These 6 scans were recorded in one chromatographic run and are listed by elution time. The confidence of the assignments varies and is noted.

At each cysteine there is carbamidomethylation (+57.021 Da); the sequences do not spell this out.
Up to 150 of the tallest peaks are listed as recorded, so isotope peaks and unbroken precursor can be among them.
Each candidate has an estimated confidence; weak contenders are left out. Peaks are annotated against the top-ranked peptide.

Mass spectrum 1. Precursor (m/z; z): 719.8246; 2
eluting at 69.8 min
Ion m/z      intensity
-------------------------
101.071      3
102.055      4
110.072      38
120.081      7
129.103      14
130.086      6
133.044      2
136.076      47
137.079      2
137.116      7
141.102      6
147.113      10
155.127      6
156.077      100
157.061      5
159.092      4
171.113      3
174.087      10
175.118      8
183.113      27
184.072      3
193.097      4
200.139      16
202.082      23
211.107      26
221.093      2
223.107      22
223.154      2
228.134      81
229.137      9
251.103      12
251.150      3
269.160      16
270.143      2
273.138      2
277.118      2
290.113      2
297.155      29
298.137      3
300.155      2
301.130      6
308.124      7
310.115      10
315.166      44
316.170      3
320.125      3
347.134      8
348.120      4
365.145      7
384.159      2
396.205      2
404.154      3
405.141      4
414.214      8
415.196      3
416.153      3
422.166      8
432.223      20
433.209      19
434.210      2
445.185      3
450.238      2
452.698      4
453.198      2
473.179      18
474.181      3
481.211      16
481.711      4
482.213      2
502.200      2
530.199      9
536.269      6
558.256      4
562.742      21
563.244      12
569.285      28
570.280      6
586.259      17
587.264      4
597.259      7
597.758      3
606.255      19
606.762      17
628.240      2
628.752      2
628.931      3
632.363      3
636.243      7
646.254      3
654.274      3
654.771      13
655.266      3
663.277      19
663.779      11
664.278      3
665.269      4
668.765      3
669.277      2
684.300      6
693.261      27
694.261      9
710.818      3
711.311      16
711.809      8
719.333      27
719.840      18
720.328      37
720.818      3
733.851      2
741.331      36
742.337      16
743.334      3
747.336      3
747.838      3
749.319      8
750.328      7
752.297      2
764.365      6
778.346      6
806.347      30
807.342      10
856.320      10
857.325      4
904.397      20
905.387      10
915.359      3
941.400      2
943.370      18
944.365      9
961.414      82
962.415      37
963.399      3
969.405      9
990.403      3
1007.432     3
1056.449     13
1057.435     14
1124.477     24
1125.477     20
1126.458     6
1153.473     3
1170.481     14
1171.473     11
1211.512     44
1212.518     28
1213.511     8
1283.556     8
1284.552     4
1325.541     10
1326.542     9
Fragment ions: {"156.077": "y1", "269.160": "y2", "432.223": "y3", "569.285": "y4", "741.331": "y6", "904.397": "y7", "452.698": "y7^2", "961.414": "y8", "481.211": "y8^2", "1124.477": "y9", "562.742": "y9^2", "1211.512": "y10", "606.255": "y10^2", "1325.541": "y11", "663.277": "y11^2", "228.134": "b2", "315.166": "b3", "1170.481": "b10", "1283.556": "b11", "251.150": "y2-H2O", "414.214": "y3-H2O", "597.259": "y10-H2O^2", "654.274": "y11-H2O^2", "654.771": "y11-NH3^2", "211.107": "b2-NH3", "297.155": "b3-H2O", "298.137": "b3-NH3", "990.403": "b9-NH3", "200.139": "a2", "710.818": "p-H2O^2", "711.311": "p-NH3^2", "174.087": "internal NS-CO", "184.072": "internal NS-H2O", "193.097": "internal YG-CO", "202.082": "internal NS", "221.093": "internal YG", "223.107": "internal SY-CO", "251.103": "internal SY", "290.113": "internal SYG-H2O", "301.130": "internal HY", "308.124": "internal SYG", "310.115": "internal GDH", "347.134": "internal NSY-H2O", "365.145": "internal NSY", "416.153": "internal DHY", "422.166": "internal NSYG", "473.179": "internal YGDH", "110.072": "immonium H", "136.076": "immonium Y", "137.079": "immonium Y M+1", "229.137": "b2 M+1", "316.170": "b3 M+1", "453.198": "y7^2 M+1", "474.181": "internal YGDH M+1", "481.711": "y8^2 M+1", "482.213": "y8^2 M+2", "563.244": "y9^2 M+1", "597.758": "y10-H2O^2 M+1", "606.762": "y10^2 M+1", "663.779": "y11^2 M+1", "664.278": "y11^2 M+2", "711.809": "p-NH3^2 M+1", "742.337": "y6 M+1", "743.334": "y6 M+2", "962.415": "y8 M+1", "1125.477": "y9 M+1", "1212.518": "y10 M+1", "1213.511": "y10 M+2", "1284.552": "b11 M+1", "1326.542": "y11 M+1"}
Possible sequences:
1. INSYGYGDHYIH, 0.99

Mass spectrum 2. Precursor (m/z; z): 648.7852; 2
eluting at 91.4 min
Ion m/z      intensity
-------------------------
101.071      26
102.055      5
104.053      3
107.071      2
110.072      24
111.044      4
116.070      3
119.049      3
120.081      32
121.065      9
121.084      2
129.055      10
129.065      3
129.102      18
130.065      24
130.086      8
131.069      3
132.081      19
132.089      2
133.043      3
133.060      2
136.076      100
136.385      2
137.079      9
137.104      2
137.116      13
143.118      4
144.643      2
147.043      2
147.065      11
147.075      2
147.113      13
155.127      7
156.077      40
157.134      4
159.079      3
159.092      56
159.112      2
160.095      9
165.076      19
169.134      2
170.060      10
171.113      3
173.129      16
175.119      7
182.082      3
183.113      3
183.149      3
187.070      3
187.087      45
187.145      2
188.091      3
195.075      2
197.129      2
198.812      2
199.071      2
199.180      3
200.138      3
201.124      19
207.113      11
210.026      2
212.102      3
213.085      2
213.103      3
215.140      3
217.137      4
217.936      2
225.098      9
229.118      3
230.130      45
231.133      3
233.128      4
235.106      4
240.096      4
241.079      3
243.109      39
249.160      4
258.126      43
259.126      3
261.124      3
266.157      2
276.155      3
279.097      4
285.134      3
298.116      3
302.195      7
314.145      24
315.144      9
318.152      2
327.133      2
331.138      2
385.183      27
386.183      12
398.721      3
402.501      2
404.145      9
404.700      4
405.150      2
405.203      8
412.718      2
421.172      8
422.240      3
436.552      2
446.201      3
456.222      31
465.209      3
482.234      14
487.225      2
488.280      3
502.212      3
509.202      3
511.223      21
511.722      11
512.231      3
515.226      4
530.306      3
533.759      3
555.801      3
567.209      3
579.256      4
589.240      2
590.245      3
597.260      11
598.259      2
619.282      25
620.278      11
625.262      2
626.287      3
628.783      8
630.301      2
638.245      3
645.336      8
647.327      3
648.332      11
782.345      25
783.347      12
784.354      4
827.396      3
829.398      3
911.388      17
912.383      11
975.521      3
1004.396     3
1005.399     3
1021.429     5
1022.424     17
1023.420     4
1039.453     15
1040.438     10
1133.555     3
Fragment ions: {"156.077": "y1", "243.109": "y2", "314.145": "y3", "385.183": "y4", "456.222": "y5", "619.282": "y6", "782.345": "y7", "911.388": "y8", "1039.453": "y9", "258.126": "b2", "515.226": "b4", "225.098": "y2-H2O", "1021.429": "y9-H2O", "1022.424": "y9-NH3", "511.223": "y9-H2O^2", "230.130": "a2", "207.113": "internal YA-CO", "235.106": "internal YA", "315.144": "internal WQ", "327.133": "internal YY", "421.172": "internal QEY", "101.071": "immonium Q", "102.055": "immonium E", "110.072": "immonium H", "136.076": "immonium Y", "159.092": "immonium W", "137.079": "immonium Y M+1", "160.095": "immonium W M+1", "231.133": "a2 M+1", "386.183": "y4 M+1", "511.722": "y9-H2O^2 M+1", "783.347": "y7 M+1", "784.354": "y7 M+2", "912.383": "y8 M+1", "1023.420": "y9-NH3 M+1"}
Possible sequences:
1. AWQEYYAAASH, 0.99

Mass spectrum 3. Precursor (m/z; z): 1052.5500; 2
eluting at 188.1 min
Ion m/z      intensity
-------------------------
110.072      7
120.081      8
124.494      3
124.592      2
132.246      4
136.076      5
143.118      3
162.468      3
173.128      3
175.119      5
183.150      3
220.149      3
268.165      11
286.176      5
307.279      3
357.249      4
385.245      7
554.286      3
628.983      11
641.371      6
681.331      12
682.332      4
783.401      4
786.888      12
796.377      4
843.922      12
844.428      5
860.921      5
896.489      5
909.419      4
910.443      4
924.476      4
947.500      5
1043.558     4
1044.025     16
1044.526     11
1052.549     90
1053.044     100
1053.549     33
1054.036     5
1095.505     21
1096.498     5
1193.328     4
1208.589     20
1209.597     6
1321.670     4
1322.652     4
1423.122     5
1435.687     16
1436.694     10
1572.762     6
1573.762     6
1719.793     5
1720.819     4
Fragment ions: {"175.119": "y1", "681.331": "y5", "1095.505": "y9", "1208.589": "y10", "1321.670": "y11", "1572.762": "y13", "786.888": "y13^2", "286.176": "b3", "385.245": "b4", "783.401": "b7", "896.489": "b8", "268.165": "b3-H2O", "357.249": "a4", "1044.025": "p-NH3^2", "1052.549": "p^2", "110.072": "immonium H", "120.081": "immonium F", "136.076": "immonium Y", "682.332": "y5 M+1", "1044.526": "p-NH3^2 M+1", "1053.044": "p^2 M+1", "1053.549": "p^2 M+2", "1209.597": "y10 M+1", "1573.762": "y13 M+1"}
Possible sequences:
1. ATLVFHNLLGEIDQQYSR, 0.90

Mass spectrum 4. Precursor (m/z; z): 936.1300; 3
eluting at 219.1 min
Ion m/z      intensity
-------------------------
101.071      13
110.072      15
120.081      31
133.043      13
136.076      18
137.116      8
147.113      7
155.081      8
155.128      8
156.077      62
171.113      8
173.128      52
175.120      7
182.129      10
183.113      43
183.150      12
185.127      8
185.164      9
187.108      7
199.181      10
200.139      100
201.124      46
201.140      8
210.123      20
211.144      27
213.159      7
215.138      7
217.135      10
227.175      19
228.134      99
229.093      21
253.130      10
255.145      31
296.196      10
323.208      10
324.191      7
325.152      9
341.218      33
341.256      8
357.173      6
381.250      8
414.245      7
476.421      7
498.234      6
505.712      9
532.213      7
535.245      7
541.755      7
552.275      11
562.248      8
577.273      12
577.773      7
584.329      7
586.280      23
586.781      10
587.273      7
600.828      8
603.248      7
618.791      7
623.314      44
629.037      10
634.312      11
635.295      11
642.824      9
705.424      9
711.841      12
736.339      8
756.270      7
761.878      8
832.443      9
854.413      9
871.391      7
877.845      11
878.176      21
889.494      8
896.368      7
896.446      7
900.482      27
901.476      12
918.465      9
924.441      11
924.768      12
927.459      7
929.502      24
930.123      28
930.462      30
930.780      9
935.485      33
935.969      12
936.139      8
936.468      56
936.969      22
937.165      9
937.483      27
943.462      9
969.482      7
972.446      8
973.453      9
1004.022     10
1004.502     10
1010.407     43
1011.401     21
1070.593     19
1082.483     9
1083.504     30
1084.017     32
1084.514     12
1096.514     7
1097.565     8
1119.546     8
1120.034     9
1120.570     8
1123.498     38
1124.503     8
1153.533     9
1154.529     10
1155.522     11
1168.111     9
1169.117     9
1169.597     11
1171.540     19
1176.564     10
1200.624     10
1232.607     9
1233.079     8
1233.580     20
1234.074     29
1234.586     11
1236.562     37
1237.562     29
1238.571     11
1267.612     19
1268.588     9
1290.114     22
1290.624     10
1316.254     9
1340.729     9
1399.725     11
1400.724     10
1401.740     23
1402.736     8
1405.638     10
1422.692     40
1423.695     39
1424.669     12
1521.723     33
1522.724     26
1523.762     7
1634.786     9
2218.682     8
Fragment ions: {"156.077": "y1", "255.145": "y2", "498.234": "y4", "635.295": "y5", "736.339": "y6", "896.368": "y7", "1010.407": "y8", "505.712": "y8^2", "1123.498": "y9", "562.248": "y9^2", "1236.562": "y10", "618.791": "y10^2", "1422.692": "y12", "711.841": "y12^2", "1521.723": "y13", "1083.504": "y19^2", "1233.079": "y22^2", "228.134": "b2", "341.218": "b3", "871.391": "b8", "972.446": "b9", "1171.540": "b11", "1405.638": "y12-NH3", "210.123": "b2-H2O", "323.208": "b3-H2O", "324.191": "b3-NH3", "552.275": "b5-NH3", "623.314": "b6-NH3", "1082.483": "b10-H2O", "1153.533": "b11-H2O", "1154.529": "b11-NH3", "1267.612": "b12-NH3", "101.071": "a1", "200.139": "a2", "930.123": "p-NH3^3", "185.127": "internal AI", "185.164": "internal VI-CO", "187.108": "internal VS", "199.181": "internal LL-CO", "213.159": "internal VI", "227.175": "internal LL", "229.093": "internal NN", "110.072": "immonium H", "133.043": "immonium C(cam)", "930.462": "p-NH3^3 M+1", "973.453": "b9 M+1", "1124.503": "y9 M+1", "1155.522": "b11-NH3 M+1", "1233.580": "y22^2 M+1", "1234.074": "y22^2 M+2", "1234.586": "y22^2 M+3", "1237.562": "y10 M+1", "1238.571": "y10 M+2", "1423.695": "y12 M+1", "1522.724": "y13 M+1"}
Possible sequences:
1. QVINNACATQAIVSVLLNCTHQDVH picked at isotope +1, 0.60
2. QVINNACATQ[+0.9840]AIVSVLLNCTHQDVH, 0.20
3. QVINN[+0.9840]ACATQAIVSVLLNCTHQDVH, 0.10

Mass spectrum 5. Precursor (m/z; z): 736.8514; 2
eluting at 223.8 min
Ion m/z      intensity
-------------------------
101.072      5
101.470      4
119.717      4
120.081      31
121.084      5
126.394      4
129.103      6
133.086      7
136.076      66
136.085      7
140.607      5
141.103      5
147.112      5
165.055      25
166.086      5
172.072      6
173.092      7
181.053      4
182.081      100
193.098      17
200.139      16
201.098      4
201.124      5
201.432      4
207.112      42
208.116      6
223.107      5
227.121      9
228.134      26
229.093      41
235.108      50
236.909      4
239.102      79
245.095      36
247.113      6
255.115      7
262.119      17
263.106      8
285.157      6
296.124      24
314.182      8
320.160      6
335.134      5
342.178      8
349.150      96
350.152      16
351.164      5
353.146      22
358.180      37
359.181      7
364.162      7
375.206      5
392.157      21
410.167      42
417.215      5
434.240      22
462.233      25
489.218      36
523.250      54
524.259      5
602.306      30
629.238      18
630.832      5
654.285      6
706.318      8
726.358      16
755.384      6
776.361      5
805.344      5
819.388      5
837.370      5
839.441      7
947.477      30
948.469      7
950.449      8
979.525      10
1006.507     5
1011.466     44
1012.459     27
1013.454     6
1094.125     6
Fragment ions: {"182.081": "y1", "239.102": "y2", "296.124": "y3", "353.146": "y4", "410.167": "y5", "523.250": "y6", "654.285": "y7", "1011.466": "y10", "235.108": "b2", "349.150": "b3", "462.233": "b4", "706.318": "b6", "950.449": "b8", "335.134": "y4-H2O", "207.112": "a2", "434.240": "a4", "172.072": "internal GGG", "200.139": "internal NL-CO", "228.134": "internal NL", "229.093": "internal GGGG", "245.095": "internal PM[+15.9949]", "262.119": "internal FN", "285.157": "internal LGGG", "358.180": "internal LPM[+15.9949]", "489.218": "internal PM[+15.9949]LM", "602.306": "internal PM[+15.9949]LML", "120.081": "immonium F", "136.076": "immonium Y", "121.084": "immonium F M+1", "208.116": "a2 M+1", "350.152": "b3 M+1", "359.181": "internal LPM[+15.9949] M+1", "524.259": "y6 M+1"}
Possible sequences:
1. SFNLPM[+15.9949]LMLGGGGY, 0.95
2. SFNLPMLM[+15.9949]LGGGGY, 0.05
The fragments leave the site open.

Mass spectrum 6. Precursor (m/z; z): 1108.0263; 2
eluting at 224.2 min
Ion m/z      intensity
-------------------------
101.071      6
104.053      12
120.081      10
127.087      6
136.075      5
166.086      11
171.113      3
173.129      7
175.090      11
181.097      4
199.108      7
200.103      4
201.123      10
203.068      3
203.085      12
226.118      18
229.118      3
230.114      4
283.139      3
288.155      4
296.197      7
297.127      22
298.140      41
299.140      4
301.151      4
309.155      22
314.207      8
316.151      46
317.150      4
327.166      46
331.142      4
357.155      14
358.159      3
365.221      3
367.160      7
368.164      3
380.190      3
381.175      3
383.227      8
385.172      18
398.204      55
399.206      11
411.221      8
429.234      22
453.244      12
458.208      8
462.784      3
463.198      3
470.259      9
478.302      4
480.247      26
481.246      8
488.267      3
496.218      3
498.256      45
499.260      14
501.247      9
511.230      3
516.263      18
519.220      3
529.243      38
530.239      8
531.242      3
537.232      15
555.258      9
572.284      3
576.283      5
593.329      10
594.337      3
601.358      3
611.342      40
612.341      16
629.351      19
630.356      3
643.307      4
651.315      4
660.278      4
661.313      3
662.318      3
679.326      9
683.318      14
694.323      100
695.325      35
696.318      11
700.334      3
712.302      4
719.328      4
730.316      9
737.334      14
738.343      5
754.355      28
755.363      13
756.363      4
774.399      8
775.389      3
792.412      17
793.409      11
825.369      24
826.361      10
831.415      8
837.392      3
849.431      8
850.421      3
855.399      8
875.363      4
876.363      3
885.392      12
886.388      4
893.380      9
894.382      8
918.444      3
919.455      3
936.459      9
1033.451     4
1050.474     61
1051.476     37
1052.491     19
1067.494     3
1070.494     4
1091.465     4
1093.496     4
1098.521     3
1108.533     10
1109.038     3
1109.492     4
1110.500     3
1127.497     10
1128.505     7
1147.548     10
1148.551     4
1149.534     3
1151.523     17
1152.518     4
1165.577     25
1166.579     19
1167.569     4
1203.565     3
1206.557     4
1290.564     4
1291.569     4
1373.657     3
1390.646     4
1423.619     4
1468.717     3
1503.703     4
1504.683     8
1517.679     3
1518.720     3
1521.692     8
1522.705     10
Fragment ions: {"166.086": "y1", "297.127": "y2", "496.218": "y4", "694.323": "y6", "825.369": "y7", "1050.474": "y9", "1151.523": "y10", "1423.619": "y13", "203.068": "b2", "316.151": "b3", "429.234": "b4", "516.263": "b5", "629.351": "b6", "792.412": "b7", "849.431": "b8", "936.459": "b9", "1165.577": "b11", "1033.451": "y9-NH3", "298.140": "b3-H2O", "411.221": "b4-H2O", "498.256": "b5-H2O", "611.342": "b6-H2O", "774.399": "b7-H2O", "831.415": "b8-H2O", "1373.657": "b13-NH3", "1503.703": "b14-H2O", "1504.683": "b14-NH3", "288.155": "a3", "601.358": "a6", "171.113": "internal TP-CO", "173.129": "internal SI-CO", "175.090": "internal AM-CO", "181.097": "internal TP-H2O", "199.108": "internal TP", "200.103": "internal QA", "201.123": "internal SI", "203.085": "internal AM", "226.118": "internal PQ", "230.114": "internal QT", "283.139": "internal TQA-H2O", "296.197": "internal SIL-H2O", "301.151": "internal TQA", "309.155": "internal QTP-H2O", "314.207": "internal SIL", "327.166": "internal QTP", "331.142": "internal QAM", "398.204": "internal PTQA", "458.208": "internal TPQM", "529.243": "internal PTQAM", "555.258": "internal PQMPT", "683.318": "internal PQMPTQ", "101.071": "immonium Q", "104.053": "immonium M", "120.081": "immonium F", "136.075": "immonium Y", "299.140": "b3-H2O M+1", "399.206": "internal PTQA M+1", "499.260": "b5-H2O M+1", "612.341": "b6-H2O M+1", "630.356": "b6 M+1", "695.325": "y6 M+1", "793.409": "b7 M+1", "1051.476": "y9 M+1", "1152.518": "y10 M+1", "1166.579": "b11 M+1"}
Possible sequences:
1. DSILSLYGSQTPQMPTQAMF, 0.99

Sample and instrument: The sample comes from Homo sapiens. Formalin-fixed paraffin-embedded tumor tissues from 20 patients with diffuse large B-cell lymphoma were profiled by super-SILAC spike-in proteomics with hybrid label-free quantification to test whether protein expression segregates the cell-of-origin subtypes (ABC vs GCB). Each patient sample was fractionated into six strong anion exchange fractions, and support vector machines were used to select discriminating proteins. Sample details: material: formalin-fixed paraffin-embedded tumor tissue; clinical group: diffuse large B-cell lymphoma; mixed: patient tumor and super-SILAC cell line standard; extract: tryptic peptides, strong anion exchange fractionation. MS2 fragmentation method: HCD.